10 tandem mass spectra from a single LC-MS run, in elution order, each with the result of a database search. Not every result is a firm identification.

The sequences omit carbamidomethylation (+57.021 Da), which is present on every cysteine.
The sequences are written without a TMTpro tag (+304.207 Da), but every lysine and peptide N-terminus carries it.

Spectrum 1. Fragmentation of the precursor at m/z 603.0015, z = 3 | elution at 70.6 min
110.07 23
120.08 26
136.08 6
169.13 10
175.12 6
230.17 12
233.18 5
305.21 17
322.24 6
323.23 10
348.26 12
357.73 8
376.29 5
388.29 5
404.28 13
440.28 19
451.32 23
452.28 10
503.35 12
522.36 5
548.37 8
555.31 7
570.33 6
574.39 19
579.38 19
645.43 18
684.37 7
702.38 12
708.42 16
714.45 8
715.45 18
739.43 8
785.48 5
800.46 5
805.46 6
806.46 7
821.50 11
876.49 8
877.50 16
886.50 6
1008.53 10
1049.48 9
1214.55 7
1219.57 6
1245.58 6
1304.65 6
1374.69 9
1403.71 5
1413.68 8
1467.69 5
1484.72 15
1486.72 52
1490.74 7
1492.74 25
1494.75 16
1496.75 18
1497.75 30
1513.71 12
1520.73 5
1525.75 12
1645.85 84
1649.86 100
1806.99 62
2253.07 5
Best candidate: no peptide assigned
Observed mass: 1805.983 Da

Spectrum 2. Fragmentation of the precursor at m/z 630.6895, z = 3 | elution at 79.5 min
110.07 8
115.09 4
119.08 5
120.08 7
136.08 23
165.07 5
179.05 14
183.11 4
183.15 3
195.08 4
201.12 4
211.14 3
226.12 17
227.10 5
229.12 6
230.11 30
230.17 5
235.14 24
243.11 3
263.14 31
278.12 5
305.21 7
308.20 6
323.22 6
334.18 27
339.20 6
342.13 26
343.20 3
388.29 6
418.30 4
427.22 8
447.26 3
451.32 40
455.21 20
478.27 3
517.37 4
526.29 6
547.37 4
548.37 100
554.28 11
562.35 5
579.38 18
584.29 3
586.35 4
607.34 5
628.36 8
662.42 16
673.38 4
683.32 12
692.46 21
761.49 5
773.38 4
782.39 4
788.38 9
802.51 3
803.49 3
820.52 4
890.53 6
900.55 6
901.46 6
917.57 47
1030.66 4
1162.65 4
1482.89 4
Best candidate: no confident match
Observed mass: 1889.047 Da

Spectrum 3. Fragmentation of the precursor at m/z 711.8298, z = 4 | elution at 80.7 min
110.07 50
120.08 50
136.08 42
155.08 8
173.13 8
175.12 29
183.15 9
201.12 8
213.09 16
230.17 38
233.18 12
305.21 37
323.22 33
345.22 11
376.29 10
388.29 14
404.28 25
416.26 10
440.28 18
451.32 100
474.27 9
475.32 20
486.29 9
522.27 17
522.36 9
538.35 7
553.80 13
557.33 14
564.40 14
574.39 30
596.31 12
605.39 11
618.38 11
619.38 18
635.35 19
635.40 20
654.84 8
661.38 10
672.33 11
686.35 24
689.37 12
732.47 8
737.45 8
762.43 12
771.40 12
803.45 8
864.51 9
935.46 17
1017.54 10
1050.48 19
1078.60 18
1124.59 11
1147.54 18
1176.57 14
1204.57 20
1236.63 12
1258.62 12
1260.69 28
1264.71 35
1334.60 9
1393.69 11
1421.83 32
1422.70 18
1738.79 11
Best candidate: unknown
Observed mass: 2843.290 Da

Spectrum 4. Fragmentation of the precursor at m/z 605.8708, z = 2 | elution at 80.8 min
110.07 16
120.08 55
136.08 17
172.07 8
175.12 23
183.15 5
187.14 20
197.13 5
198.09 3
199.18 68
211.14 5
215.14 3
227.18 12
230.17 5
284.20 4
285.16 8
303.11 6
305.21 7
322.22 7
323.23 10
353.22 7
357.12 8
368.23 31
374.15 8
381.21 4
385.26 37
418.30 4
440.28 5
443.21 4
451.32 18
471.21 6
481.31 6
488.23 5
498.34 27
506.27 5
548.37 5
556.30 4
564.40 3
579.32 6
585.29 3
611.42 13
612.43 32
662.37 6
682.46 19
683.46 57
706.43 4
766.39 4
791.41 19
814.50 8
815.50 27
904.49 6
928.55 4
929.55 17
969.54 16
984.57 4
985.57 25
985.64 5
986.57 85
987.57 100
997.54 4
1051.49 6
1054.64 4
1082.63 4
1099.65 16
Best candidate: no reliable match
Observed mass: 1209.727 Da

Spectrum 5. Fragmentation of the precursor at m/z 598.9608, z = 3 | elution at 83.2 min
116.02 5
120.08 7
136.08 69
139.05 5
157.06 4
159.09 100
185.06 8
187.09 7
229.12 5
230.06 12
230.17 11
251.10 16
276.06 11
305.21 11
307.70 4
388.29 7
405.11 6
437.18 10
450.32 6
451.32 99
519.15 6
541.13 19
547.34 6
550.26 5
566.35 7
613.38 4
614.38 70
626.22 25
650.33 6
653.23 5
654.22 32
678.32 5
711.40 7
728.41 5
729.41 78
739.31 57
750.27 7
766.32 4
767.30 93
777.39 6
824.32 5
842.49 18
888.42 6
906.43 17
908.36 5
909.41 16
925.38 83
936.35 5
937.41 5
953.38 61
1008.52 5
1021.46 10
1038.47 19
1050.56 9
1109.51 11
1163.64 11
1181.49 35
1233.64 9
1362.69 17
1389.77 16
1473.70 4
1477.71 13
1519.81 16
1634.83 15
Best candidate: unidentified
Observed mass: 1793.861 Da

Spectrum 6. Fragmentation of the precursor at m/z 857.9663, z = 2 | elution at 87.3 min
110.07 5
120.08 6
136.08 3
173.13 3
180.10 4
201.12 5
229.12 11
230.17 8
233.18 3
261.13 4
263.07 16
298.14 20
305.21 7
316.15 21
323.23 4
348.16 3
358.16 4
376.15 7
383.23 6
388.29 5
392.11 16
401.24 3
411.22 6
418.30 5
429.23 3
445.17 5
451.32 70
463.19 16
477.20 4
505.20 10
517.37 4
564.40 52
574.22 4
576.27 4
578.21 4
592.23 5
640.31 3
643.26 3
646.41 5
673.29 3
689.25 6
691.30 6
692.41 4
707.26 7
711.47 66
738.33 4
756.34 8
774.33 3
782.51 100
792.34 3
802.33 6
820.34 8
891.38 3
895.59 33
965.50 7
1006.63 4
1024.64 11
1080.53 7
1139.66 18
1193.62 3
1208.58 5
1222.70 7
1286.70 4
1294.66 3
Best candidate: no peptide assigned
Observed mass: 1713.918 Da

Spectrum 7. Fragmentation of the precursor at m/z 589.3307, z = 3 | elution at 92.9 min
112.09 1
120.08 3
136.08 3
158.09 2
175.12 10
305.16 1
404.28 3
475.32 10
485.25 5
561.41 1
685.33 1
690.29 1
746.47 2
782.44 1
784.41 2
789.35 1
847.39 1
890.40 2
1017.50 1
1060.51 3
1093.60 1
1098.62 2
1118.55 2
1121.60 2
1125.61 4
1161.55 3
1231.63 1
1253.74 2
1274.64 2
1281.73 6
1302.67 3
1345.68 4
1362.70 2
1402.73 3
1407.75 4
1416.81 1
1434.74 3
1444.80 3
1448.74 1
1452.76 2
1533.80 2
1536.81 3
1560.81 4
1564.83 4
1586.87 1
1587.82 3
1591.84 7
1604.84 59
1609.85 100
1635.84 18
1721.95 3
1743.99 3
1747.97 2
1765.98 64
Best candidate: VNAGALSAHRYFR, 0.75
Observed mass: 1764.970 Da
Ions assigned:
  112.09 imm. R-NH3
  120.08 imm. F
  136.08 imm. Y
  158.09 y1-NH3
  175.12 y1
  305.16 y2-NH3
  404.28 b1
  485.25 y3
  1231.63 y11-NH3
  1253.74 a10
  1281.73 b10
  1345.68 y12-NH3
  1362.70 y12
  1416.81 a11
  1444.80 b11
  1765.98 precursor

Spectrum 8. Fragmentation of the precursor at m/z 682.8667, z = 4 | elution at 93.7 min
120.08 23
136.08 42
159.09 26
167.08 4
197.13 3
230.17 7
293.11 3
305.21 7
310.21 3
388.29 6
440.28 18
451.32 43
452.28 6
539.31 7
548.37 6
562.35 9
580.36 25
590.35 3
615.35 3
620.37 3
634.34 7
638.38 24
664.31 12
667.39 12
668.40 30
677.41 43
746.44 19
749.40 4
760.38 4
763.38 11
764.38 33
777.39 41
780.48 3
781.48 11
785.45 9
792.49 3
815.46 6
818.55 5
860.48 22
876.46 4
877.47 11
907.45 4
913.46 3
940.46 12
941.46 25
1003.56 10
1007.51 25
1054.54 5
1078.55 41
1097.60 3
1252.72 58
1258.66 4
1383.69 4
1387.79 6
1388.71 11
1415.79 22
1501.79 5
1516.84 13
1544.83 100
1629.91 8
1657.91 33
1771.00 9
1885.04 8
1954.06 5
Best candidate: unassigned
Observed mass: 2727.438 Da
A peptide near this m/z would explain some peaks: DVDEIEAWISEK, charge 3, m/z 681.37; its peaks: y1 451.32, y2 580.36, b3 634.34, y3 667.39, b4 763.38, y4 780.48, b5 876.46

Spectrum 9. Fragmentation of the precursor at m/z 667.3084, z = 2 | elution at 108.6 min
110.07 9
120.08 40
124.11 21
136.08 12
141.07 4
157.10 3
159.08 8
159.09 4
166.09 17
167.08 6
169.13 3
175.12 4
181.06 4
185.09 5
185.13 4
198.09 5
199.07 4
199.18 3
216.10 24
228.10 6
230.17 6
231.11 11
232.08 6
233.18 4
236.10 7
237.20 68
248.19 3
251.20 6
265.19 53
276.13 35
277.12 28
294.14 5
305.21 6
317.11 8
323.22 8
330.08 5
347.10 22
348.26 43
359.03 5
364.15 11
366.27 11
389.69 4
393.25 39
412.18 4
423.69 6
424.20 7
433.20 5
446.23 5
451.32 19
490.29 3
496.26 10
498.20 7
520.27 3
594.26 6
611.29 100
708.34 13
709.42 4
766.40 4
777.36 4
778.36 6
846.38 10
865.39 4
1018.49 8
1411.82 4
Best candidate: unidentified
Observed mass: 1332.602 Da

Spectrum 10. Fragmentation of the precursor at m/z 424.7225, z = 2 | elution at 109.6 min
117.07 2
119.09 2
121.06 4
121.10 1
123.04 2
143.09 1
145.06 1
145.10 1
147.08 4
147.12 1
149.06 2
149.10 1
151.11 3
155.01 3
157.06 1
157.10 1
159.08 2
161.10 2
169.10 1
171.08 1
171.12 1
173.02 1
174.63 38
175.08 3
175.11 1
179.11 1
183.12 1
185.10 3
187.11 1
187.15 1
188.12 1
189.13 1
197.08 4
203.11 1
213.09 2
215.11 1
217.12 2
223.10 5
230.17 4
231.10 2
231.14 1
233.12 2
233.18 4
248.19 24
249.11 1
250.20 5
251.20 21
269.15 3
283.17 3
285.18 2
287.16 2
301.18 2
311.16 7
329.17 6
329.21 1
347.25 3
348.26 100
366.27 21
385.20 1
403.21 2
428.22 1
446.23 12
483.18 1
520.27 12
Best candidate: unassigned
Observed mass: 847.430 Da

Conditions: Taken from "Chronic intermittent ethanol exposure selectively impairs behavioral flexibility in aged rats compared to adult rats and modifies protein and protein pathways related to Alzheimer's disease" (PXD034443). Biological source: Rattus norvegicus. Proteolytic enzyme: trypsin. Mass spectrometer used: Q Exactive HF.